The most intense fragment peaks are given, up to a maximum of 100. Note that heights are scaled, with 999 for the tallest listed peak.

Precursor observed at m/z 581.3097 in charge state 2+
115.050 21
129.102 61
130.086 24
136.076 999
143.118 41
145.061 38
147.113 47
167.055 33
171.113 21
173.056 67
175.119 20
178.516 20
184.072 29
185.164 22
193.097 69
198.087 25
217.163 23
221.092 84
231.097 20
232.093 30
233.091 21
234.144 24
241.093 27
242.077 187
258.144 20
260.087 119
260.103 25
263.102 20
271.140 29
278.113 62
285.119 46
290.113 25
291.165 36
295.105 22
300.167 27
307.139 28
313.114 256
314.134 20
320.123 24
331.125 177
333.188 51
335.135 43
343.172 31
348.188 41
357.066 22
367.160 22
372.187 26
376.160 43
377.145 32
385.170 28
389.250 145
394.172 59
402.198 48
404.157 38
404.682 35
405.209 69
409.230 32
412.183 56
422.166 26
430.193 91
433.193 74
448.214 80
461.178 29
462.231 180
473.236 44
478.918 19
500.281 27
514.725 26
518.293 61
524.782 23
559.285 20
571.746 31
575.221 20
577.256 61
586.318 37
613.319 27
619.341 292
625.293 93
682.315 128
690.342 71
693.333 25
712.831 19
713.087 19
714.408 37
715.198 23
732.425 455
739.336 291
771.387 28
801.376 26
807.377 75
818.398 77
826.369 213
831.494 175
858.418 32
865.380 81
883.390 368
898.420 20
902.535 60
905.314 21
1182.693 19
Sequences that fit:
1. DGSAVITEK[GG]K [99%]
Chemical formula: C48H84N14O19; Precursor mass error: +1.0 ppm; Matched intensity: 35%; Cleavages seen: 8 of 9; Source protein: Elongation of fatty acids protein (A0A0F7SIB8); Position in protein: 293-302; Species: Phaffia rhodozyma; Observed mass: 1160.605 Da
Ions assigned: y1 147.113, y2 389.250, y3 518.293, y4 619.341, y5 732.425, y6 831.494, y7 902.535, b2 173.056, b3 260.087, b4 331.125, b5 430.193, y1-H2O 129.102, y1-NH3 130.086, y3-H2O 500.281, y5-H2O 714.408, b3-H2O 242.077, b4-H2O 313.114, b5-H2O 412.183, a2 145.061, a3 232.093, a5 402.198, int SAV 258.144, int TEK[GG] 473.236, int ITEK[GG] 586.318
Looks chimeric with: GGYGSGGYGGGGSK (2+), giving b2 115.050, y2 234.144, b3 278.113, y3 291.165, b4 335.135, y4 348.188, y5 405.209, b5 422.166, y6 462.231, y7 625.293, y8 682.315, y9 739.336, y10 826.369, y11 883.390

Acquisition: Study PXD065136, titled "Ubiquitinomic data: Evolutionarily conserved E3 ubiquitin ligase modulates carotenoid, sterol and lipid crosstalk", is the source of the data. Source species: Phaffia rhodozyma. Proteins were extracted from 12 h cultures in urea buffer, alkylated with iodoacetamide, digested with trypsin and desalted on C18. K-ε-GG peptides were enriched by antibody. Analysis used nanoLC C18 on a Q Exactive HF-X in positive mode, DDA top20 with HCD. Experimental condition: strain: CBS 6938; genotype: wild type; material: cells; time: 12 h culture; extract: K-ε-GG ubiquitin remnant peptide enrichment. Enzyme used for proteolysis: trypsin. These are HCD spectra acquired on Q Exactive HF-X.